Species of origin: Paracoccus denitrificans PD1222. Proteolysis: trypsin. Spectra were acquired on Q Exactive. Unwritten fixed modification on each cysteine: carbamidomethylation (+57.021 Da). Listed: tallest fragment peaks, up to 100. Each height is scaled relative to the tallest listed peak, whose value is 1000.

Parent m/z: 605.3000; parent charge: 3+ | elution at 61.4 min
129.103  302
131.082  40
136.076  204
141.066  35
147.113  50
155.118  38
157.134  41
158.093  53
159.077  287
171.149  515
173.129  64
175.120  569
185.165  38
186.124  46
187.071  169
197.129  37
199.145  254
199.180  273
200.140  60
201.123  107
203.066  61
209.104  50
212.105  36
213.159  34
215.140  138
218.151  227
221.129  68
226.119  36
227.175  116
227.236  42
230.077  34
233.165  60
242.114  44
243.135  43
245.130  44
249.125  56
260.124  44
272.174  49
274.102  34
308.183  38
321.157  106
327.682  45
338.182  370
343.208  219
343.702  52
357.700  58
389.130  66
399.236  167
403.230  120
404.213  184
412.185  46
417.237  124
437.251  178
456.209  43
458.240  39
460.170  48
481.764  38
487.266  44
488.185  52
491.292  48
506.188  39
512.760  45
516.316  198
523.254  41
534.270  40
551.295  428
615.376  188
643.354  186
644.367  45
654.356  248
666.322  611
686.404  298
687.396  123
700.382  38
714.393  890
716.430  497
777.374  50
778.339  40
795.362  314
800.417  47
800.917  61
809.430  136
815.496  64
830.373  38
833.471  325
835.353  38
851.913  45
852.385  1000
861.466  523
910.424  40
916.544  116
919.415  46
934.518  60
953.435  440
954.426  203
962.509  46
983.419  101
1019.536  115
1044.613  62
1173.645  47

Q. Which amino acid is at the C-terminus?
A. Arginine [R].

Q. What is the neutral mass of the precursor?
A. By the relation M = (m/z − 1.00728) × 3, M is 1812.878 Da.

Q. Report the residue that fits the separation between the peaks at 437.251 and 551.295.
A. The interval measures 114.044 and matches asparagine (N), residue mass 114.043.

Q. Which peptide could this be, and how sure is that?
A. IERPFAFTGEDNVYR
Match probability: 99%

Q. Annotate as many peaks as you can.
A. 852.385 y(7), 714.393 b(6), 666.322 y(5), 175.120 y(1), 861.466 b(7), 953.435 y(8), 551.295 y(4), 338.182 y(2), 833.471 a(7), 795.362 y(6), 686.404 a(6), 159.077 internal TG, 136.076 immonium Y, 643.354 b(5), 437.251 y(3), 187.071 internal GE, 399.236 b(3), 215.140 a(2), 1019.536 b(9), 321.157 y(2)-17, 221.129 internal FT-28, 934.518 a(8), 357.700 b(6)^2, 249.125 internal FT, 158.093 y(1)-17, 777.374 y(13)-18^2, 962.509 b(8), 245.130 internal PF, 243.135 b(2), 534.270 y(4)-17, 778.339 y(6)-17, 131.082 internal TG-28, 835.353 y(7)-17, 481.764 b(8)^2, 141.066 internal TG-18, 230.077 internal DN
Looks chimeric with: VVSDKNEQTVTVLVER, 3+, precursor 606.00. Ions: 199.145 b(2), 403.230 y(3), 516.316 y(4), 716.430 y(6), 815.496 y(7), 916.544 y(8), 1044.613 y(9), 1173.645 y(10)